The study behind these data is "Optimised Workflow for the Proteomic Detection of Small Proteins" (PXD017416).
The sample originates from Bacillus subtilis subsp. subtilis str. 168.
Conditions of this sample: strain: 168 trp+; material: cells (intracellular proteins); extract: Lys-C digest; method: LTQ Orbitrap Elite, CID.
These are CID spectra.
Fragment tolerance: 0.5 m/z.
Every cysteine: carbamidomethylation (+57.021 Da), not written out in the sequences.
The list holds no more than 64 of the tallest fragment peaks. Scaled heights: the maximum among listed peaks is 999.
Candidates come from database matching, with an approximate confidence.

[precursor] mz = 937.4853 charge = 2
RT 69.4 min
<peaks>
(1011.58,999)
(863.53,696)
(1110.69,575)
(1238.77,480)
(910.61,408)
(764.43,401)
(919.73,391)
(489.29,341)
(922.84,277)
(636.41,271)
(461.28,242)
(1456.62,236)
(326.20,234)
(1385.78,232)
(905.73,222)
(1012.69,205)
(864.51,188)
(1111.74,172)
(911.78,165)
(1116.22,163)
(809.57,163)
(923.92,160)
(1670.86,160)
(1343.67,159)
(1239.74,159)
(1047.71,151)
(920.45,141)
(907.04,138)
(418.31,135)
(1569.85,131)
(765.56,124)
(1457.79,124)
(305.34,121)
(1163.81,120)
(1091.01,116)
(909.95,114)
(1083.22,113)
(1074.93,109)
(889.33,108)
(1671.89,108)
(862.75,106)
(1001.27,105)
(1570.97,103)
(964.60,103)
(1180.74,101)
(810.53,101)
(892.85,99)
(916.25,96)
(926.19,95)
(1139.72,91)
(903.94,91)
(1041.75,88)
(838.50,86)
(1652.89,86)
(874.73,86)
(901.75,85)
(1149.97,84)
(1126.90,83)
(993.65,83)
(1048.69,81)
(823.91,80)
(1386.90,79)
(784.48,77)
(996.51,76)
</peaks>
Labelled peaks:
305.34  y3 +TGK
418.31  y4 +L
809.57  y7 +DYL
910.61  y8 +T
1011.58  y9 +T
1110.69  y10 +V
1238.77  y11 +Q
1385.78  y12 +F
326.20  b3 +(+26.02)-LAD
489.29  b4 +Y
636.41  b5 +F
764.43  b6 +Q
863.53  b7 +V
964.60  b8 +T
1180.74  b10 +TD
1343.67  b11 +Y
1456.62  b12 +L
1569.85  b13 +L
1670.86  b14 +T
1652.89  b14-H2O
461.28  a4
765.56  b6 isotope
810.53  y7 isotope
864.51  b7 isotope
911.78  y8 isotope
1012.69  y9 isotope
1111.74  y10 isotope
1239.74  y11 isotope
1386.90  y12 isotope
1457.79  b12 isotope
1570.97  b13 isotope
1671.89  b14 isotope
Likeliest peptide: (+26.02)-LADYFQVTTDYLLTGK
Estimated confidence: probable, 90%
Modified residues: an acetaldehyde adduct on the N-terminus
Protein: HTH-type transcriptional regulator Xre (xre, P23789)